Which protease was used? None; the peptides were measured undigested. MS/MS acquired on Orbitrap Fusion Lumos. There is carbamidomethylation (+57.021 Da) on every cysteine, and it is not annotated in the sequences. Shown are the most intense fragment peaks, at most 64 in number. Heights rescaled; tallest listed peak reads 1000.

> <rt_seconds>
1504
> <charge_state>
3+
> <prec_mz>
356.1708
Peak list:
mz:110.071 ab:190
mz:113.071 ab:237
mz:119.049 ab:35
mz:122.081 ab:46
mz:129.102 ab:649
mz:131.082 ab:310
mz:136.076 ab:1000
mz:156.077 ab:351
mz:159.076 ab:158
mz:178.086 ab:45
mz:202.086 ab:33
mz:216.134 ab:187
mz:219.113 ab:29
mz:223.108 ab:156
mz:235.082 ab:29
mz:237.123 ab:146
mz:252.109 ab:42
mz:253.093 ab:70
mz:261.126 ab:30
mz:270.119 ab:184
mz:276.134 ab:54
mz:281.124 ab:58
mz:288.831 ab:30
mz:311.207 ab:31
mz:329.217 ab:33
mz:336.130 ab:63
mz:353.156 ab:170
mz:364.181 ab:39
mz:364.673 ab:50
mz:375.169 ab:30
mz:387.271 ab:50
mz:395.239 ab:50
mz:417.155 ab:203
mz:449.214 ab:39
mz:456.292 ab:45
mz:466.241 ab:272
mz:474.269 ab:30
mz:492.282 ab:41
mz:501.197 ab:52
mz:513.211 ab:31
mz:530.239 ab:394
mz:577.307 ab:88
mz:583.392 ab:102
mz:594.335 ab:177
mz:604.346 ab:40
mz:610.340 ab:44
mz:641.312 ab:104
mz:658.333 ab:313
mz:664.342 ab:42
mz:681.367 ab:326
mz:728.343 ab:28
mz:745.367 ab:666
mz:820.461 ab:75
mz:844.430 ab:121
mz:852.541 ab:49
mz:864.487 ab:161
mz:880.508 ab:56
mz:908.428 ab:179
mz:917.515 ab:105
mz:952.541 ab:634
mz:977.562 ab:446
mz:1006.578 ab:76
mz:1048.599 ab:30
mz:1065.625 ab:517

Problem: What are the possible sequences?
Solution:
1. GTYSKIM(ox)NH (99%)

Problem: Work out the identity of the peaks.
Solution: 110.071 -> immonium H, 131.082 -> a2, 136.076 -> immonium Y, 156.077 -> y1, 159.076 -> b2, 216.134 -> int(SK), 252.109 -> y2-H2O, 253.093 -> y2-NH3, 261.126 -> int(IM(ox)), 270.119 -> y2, 311.207 -> int(SKI-H2O), 329.217 -> int(SKI), 353.156 -> y3-CH4SO, 364.181 -> y6-H2O^2, 364.673 -> y6-NH3^2, 375.169 -> int(IM(ox)N), 417.155 -> y3, 466.241 -> y4-CH4SO, 492.282 -> int(YSKI), 513.211 -> y4-NH3, 530.239 -> y4, 594.335 -> y5-CH4SO, 641.312 -> y5-NH3, 658.333 -> y5, 681.367 -> y6-CH4SO, 728.343 -> y6-NH3, 745.367 -> y6, 844.430 -> y7-CH4SO, 908.428 -> y7

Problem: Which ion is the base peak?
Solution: Ion immonium Y is the peak at m/z 136.076: the immonium ion of tyrosine.